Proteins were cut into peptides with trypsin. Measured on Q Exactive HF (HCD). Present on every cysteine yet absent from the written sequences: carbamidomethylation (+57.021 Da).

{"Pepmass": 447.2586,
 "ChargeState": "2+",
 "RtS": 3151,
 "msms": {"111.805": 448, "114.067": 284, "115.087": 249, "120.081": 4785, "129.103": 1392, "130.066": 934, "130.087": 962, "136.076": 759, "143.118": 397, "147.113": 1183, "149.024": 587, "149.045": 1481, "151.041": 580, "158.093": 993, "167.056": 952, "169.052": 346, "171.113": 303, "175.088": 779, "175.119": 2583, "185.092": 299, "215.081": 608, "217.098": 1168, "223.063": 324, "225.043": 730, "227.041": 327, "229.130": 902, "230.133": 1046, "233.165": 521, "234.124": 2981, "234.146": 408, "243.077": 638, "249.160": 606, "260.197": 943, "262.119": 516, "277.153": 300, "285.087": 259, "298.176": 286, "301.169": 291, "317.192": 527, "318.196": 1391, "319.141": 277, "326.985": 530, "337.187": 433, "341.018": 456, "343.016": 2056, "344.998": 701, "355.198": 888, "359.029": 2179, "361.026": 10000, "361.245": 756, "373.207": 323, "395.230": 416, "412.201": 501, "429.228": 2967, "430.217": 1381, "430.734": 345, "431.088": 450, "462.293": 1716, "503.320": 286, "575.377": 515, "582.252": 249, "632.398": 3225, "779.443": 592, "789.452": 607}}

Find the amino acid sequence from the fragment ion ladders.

The precursor is at m/z 447.2586, its charge is 2+, and its neutral mass is 892.503 Da.

y series, C-terminal end first, starting from the mass of water plus a proton (19.018):
y1 147.113: +128.095 = K
y2 260.197: +113.084 = L/I
y3 361.245: +101.048 = T
y4 462.293: +101.048 = T
y5 575.377: +113.084 = L/I
y6 632.398: +57.021 = G
From the final y ion to the full peptide (MH+): 261.11 = a gap that fits F + N (order open)

b series | from N-terminus | start H+ (1.007):
b2 262.119: +261.112 = a gap that fits F + N (order open)
b3 319.141: +57.022 = G

Result: <261.112>GLTTLK, incomplete where a mass is shown. I and L are not distinguished.

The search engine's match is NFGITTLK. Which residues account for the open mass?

261.112 Da is NF, whose residues add up to 261.111.
Whole peptide: calculated 892.502 Da, measured 892.503.

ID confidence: confident
Peak assignments: 120.08 [immonium F]; 129.10 [y1-H2O]; 130.09 [y1-NH3]; 147.11 [y1]; 234.12 [a2]; 260.20 [y2]; 262.12 [b2]; 319.14 [b3]; 361.25 [y3]; 373.21 [int. GITT]; 462.29 [y4]; 575.38 [y5]; 632.40 [y6]